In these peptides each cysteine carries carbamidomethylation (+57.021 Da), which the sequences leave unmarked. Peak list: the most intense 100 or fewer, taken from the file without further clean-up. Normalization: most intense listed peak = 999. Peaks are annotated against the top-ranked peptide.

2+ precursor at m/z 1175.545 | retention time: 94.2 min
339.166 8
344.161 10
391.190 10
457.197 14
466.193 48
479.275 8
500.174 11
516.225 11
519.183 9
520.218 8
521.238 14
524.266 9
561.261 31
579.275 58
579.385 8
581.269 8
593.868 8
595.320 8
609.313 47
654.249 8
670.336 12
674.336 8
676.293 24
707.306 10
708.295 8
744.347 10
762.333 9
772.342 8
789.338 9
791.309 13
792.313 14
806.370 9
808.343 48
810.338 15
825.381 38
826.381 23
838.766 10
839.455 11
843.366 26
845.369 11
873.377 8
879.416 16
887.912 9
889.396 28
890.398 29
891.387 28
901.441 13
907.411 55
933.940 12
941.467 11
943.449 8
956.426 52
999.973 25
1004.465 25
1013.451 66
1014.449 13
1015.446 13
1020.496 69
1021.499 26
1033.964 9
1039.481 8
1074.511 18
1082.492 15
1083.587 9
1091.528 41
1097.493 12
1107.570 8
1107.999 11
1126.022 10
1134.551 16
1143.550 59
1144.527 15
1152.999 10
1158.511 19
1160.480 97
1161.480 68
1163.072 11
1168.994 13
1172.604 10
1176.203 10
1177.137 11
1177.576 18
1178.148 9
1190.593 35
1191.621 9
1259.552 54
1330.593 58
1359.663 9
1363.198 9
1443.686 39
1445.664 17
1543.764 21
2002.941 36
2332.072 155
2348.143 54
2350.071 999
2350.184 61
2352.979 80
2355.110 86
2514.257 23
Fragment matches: parent (2350.071); y10 (1160.480); b9 (1020.496); y10 M+1 (1161.480); y9 (1013.451); parent-CH4SO²⁺ (1143.550); b5 (579.275); y12 (1330.593); b8 (907.411); y11 (1259.552); y8 (956.426); b4 (466.193); b7 (808.343); y5 (609.313); b10 (1091.528); y13 (1443.686); y7 (825.381); b11 (1190.593); b5-H2O (561.261); b8-NH3 (890.398); b8-H2O (889.396); b9 M+1 (1021.499); y18²⁺ (999.973); b6-NH3 (676.293); y7 M+1 (826.381); b10-NH3 (1074.511); a8 (879.416); y9 M+2 (1015.446); y9 M+1 (1014.449); b7-NH3 (791.309); y17-H2O²⁺ (933.940); b11-H2O (1172.604); y6-NH3 (707.306)
Possible peptides:
1. TSYNLNDVLAVM[Oxidation]GMTDMFGVR [99%]
Cleavages seen: 12 of 20; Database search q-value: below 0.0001; Measured neutral mass: 2349.075 Da; Order taken from the database: T1-Y3, N6-D7, T15-D16, M17-R21

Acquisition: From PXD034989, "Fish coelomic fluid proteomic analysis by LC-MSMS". Digestion protease: trypsin. Which instrument? timsTOF Pro.